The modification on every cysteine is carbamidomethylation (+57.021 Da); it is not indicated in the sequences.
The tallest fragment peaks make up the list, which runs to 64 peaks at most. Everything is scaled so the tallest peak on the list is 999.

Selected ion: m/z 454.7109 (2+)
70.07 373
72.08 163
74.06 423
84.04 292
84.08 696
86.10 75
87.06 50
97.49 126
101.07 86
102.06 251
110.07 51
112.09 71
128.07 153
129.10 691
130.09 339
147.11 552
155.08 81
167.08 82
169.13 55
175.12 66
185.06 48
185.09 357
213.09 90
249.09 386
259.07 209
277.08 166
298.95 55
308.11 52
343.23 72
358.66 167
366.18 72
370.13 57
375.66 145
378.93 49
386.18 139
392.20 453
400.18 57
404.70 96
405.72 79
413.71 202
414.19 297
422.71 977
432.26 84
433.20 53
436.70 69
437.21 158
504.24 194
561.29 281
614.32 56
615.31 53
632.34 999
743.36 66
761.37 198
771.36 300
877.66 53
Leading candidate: M(ox)EAEREK
ID confidence: high
Other candidates: none close
PTMs: oxidation on M1
Calculated mass: 907.4069 Da
Share of listed intensity explained: 56%
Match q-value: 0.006
Protein's organism: Rattus norvegicus
Observed mass: 907.407 Da
Residues the ladder does not order: R5-E6
Assigned peaks: y1 (147.11), y3 (432.26), y4 (561.29), y5 (632.34), y6 (761.37), b2 (277.08), y1-H2O (129.10), y1-NH3 (130.09), y5-H2O (614.32), y5-NH3 (615.31), y6-H2O (743.36), b2-CH4SO (213.09), b2-H2O (259.07), a2 (249.09), precursor-CH4SO++ (422.71), imm E-H2O (84.04), imm K-NH3 (84.08), imm E (102.06), imm R-NH3 (112.09)

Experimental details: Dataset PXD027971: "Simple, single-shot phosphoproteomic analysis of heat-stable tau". Species in the dataset: Macaca mulatta and Rattus norvegicus. Recorded for this sample: material: dorsolateral prefrontal cortex; time: 15.5 years of age; age group: young; extract: heat-stable fraction, total lysate (unenriched). The proteins had been digested by trypsin. Analysis was carried out on Q Exactive.